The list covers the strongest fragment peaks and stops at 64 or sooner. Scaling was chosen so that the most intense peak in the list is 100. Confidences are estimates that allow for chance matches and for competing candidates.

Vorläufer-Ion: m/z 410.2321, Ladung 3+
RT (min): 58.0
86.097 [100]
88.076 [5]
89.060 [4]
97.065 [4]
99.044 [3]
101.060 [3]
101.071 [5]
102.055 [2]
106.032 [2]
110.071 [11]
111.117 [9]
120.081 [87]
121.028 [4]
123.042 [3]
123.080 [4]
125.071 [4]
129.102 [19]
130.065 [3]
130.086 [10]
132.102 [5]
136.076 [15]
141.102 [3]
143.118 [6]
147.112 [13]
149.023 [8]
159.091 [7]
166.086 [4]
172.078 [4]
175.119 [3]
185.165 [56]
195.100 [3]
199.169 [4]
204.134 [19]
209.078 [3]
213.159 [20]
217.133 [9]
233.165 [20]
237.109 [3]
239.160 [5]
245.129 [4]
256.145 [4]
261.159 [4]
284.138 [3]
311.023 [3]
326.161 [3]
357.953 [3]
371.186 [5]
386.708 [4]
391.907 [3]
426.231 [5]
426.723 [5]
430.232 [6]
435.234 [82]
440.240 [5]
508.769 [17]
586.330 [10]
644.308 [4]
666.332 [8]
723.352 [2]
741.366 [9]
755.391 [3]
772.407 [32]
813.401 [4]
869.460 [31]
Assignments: 147.11 is y1 +K, 204.13 is y2 +G, 430.23 is y4 +PE, 586.33 is y5 +R, 772.41 is y6 +W, 386.71 is y6(2+), 869.46 is y7 +P, 435.23 is y7(2+), 508.77 is y8(2+) +F, 213.16 is b2 +VL, 129.10 is y1-18, 130.09 is y1-17, 426.23 is y7-18(2+), 426.72 is y7-17(2+), 185.17 is a2, 217.13 is int FP-28, 233.17 is int LF-28, 245.13 is int FP, 256.15 is int PW-28, 261.16 is int LF, 284.14 is int PW, 440.24 is int PWR, 666.33 is int PWRPE, 723.35 is int PWRPEG, 86.10 is imm(L/I), 102.06 is imm(E), 120.08 is imm(F), 159.09 is imm(W)
First choice: VLFPWRPEGK (very strong)
PTMs: none | Molecular formula: C60H89N15O13 | Matched intensity: 78% | Cleavages seen: 7 of 9 | Precursor neutral mass: 1227.674 Da | Peptide ends: one end was not made by the enzyme | Residues the ladder does not order: V1-L2, P7-E8

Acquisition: Digestion enzyme: trypsin. Fragment ions were generated by HCD.